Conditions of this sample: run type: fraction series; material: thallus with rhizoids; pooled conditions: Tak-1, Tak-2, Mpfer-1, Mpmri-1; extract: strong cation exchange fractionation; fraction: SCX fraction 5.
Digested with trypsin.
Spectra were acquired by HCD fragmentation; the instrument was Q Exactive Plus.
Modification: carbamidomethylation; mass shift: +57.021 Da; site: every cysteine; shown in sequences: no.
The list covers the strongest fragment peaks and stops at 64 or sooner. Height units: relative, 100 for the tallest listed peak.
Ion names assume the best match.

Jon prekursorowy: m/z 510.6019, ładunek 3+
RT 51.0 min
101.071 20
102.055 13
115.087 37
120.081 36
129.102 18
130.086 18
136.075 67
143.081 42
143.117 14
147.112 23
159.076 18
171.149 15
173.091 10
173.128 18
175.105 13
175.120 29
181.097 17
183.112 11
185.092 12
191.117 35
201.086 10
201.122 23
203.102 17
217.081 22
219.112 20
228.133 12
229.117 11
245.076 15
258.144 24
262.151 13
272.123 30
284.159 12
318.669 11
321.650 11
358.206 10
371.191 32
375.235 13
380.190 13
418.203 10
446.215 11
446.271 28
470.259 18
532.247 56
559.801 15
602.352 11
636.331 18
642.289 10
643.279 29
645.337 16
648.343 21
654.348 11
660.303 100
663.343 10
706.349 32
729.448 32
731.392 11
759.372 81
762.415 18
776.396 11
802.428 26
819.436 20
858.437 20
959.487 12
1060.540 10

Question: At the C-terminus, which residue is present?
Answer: Arginine (R).

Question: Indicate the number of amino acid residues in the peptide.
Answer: 14 residues.

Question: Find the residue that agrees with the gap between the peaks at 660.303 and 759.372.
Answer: Difference 99.069, in line with valine (V) (residue mass 99.068).

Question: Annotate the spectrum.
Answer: immonium Q 101.071, immonium E 102.055, a(2) 115.087, b(2) 143.081, y(1) 175.120, b(3) 272.123, y(5)-H2O++ 321.650, b(4) 371.191, y(6)++ 380.190, y(3) 418.203, b(5) 470.259, y(4) 532.247, y(5)-H2O 642.289, y(5)-NH3 643.279, b(7)-H2O 654.348, y(5) 660.303, y(6) 759.372, y(7) 858.437, y(8) 959.487, y(9) 1060.540

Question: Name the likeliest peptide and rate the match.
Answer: AAEVVTTVVQNNER [high, 99%]

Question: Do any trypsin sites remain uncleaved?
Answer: None present.